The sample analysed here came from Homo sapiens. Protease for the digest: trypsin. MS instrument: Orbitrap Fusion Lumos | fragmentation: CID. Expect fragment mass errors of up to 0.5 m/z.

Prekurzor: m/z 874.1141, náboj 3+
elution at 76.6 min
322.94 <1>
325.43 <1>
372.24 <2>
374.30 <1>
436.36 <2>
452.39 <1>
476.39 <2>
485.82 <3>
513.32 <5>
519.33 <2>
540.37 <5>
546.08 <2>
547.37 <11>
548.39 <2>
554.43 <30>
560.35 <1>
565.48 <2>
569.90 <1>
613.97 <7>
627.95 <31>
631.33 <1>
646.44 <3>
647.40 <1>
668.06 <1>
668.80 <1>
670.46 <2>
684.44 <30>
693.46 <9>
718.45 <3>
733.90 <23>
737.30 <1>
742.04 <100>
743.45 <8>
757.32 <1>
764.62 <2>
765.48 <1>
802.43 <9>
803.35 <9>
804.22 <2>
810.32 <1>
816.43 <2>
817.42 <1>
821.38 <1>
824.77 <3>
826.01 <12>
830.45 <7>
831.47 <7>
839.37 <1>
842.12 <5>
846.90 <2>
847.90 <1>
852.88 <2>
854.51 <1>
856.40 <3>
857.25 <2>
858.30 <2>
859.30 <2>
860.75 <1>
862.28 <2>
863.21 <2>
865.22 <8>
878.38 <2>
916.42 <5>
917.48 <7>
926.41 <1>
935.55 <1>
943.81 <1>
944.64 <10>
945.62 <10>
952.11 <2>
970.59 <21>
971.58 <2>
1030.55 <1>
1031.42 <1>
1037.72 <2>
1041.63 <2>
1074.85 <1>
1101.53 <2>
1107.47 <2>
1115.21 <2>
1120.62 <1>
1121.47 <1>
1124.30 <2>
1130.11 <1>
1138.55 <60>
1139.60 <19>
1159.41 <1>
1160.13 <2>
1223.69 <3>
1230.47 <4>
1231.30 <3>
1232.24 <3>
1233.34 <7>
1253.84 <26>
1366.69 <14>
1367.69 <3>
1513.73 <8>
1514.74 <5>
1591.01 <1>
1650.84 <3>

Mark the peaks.
742.04 b11++ | 1138.55 y11 | 554.43 b8++ | 970.59 b7 | 1139.60 y11 isotope | 1366.69 y13 | 826.01 y15++ | 547.37 b3 | 743.45 b5 | 1513.73 y14 | 1514.74 y14 isotope | 718.45 y8 | 485.82 b7++ | 1650.84 y15 | 1223.69 b21++ | 476.39 b2 | 971.58 b7 isotope | 878.38 y9 | 548.39 b3 isotope

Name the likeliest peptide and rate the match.
(+304.21)-GNAPVQVHFLDPYC(+57.02)SASVAGAR [99%]

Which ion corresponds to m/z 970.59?
Identity of m/z 970.59: b7 - the first 7 residues (GNAPVQV), charge 1+.